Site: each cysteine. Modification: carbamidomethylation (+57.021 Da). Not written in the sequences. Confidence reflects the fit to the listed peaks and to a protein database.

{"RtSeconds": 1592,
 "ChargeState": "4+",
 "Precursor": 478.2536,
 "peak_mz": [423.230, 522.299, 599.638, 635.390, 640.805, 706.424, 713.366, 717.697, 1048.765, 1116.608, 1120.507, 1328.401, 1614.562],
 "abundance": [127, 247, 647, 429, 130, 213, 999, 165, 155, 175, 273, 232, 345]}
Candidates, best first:
* LGEGKPENQNHAIVFTR (confidence 0.85)
* none of these (confidence 0.15)
Modified residues: none
Theoretical neutral mass: 1908.9806 Da
Error: +2.4 ppm
Bonds covered: 6 of 16
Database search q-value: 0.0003
Assignments:
y3	423.230
y4	522.299
y16+++	599.638
y5	635.390
y6	706.424
y12++	713.366

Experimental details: Organism: Arabidopsis thaliana. Sample conditions: strain: Col-0; time: 2.5 weeks growth; medium: soil, 16 hour photoperiod. The peptides result from digestion with trypsin. The instrument in this experiment was Q Exactive.